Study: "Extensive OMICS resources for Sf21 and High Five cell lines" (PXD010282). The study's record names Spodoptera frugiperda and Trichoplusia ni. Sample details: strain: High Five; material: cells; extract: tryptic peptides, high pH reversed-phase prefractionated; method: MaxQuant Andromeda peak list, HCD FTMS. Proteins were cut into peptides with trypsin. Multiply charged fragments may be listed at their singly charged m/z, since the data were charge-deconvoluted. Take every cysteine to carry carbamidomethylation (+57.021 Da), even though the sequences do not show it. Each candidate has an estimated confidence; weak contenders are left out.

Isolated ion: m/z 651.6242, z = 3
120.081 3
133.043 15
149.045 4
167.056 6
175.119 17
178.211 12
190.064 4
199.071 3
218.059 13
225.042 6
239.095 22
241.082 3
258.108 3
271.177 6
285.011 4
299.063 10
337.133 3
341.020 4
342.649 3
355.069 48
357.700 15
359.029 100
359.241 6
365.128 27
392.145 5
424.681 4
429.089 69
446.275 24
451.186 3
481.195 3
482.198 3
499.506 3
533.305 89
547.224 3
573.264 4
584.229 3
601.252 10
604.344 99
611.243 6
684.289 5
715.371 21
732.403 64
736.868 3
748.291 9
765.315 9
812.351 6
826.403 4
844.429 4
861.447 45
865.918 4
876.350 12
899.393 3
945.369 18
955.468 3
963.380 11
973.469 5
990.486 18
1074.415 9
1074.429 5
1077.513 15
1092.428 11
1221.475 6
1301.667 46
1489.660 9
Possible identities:
1) CGFVHM[Oxidation]QSEEQASSAIR - 99%
Molecular formula: C79H125N25O29S2; Theoretical neutral mass: 1951.8516 Da; Precursor error: -0.4 ppm; Matched intensity: 61%; Backbone bonds with an ion: 14 of 16; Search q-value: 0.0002; Protein: RNA-binding protein 4.1-like isoform X1 (LOC113504925, A0A7E5WR67); Location: 40-56; Organism: Trichoplusia ni; Order not shown by the fragments: C1-G2, A15-I16
Ions assigned:
120.081 3 immonium F
133.043 15 a1+
149.045 4 none
167.056 6 none
175.119 17 y1+
178.211 12 none
190.064 4 a2+
199.071 3 none
218.059 13 b2+
225.042 6 none
239.095 22 none
241.082 3 none
258.108 3 int. EQ
271.177 6 y2-NH3+
285.011 4 none
299.063 10 none
337.133 3 a3+
341.020 4 none
342.649 3 none
355.069 48 none
357.700 15 y7-H2O++
359.029 100 none
359.241 6 y3+
365.128 27 b3+
392.145 5 none
424.681 4 none
429.089 69 none
446.275 24 y4+
451.186 3 none
481.195 3 none
482.198 3 b8++
499.506 3 none
533.305 89 y5+
547.224 3 none
573.264 4 a5+
584.229 3 none
601.252 10 b5+
604.344 99 y6+
611.243 6 b10++
684.289 5 b6-CH4SO+
715.371 21 y7-NH3+
732.403 64 y7+
736.868 3 none
748.291 9 b6+
765.315 9 none
812.351 6 b7-CH4SO+
826.403 4 none
844.429 4 y8-NH3+
861.447 45 y8+
865.918 4 none
876.350 12 b7+
899.393 3 none
945.369 18 b8-H2O+
955.468 3 none
963.380 11 b8+
973.469 5 y9-NH3+
990.486 18 y9+
1074.415 9 b9-H2O+
1074.429 5 none
1077.513 15 y10+
1092.428 11 b9+
1221.475 6 b10+
1301.667 46 none
1489.660 9 y13+